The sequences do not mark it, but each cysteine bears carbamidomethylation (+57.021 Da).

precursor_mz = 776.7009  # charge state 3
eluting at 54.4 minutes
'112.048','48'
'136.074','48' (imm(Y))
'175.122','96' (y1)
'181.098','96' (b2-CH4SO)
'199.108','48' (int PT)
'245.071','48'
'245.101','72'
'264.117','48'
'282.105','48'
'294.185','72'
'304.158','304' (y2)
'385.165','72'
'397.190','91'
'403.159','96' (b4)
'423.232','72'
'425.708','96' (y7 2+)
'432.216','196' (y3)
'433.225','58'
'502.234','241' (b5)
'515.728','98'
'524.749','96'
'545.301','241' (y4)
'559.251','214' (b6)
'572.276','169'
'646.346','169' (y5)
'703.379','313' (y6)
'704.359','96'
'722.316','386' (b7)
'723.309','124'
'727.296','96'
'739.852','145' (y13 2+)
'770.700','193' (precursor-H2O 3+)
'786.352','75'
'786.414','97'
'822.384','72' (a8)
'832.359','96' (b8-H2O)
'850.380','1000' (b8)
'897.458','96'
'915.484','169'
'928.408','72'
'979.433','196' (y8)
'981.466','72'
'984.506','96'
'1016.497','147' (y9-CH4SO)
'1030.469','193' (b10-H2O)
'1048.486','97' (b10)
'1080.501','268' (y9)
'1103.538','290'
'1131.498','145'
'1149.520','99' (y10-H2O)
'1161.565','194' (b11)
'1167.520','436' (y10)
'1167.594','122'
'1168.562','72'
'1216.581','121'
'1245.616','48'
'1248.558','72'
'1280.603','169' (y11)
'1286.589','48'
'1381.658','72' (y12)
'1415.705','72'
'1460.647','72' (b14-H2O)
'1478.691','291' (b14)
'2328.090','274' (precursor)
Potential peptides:
#1 M(+15.99)PSAVGYQPTLSTEM(+15.99)GTLQER: confident, 99%
Mods: oxidation on M1 and oxidation on M15
Formula: C97H158N26O36S2
Monoisotopic mass: 2327.0773 Da
Precursor error: +1.5 ppm
Explained intensity: 69%
Bonds covered: 17 of 20
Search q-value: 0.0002
Species: Arabidopsis thaliana
Observed mass: 2327.081 Da
Residues the ladder does not order: M1-A4

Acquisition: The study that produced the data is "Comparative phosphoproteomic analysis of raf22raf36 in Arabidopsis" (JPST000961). Sample from Arabidopsis thaliana. The study examines how the Raf-like kinases Raf36 and Raf22, which act downstream of SnRK2 kinases, shape abscisic acid (ABA) signalling in Arabidopsis. Phosphoproteomes of wild-type and raf22raf36-1 double mutant plants were compared to find proteins phosphorylated downstream of these kinases. Enzyme used for proteolysis: trypsin. Data acquired on TripleTOF 5600.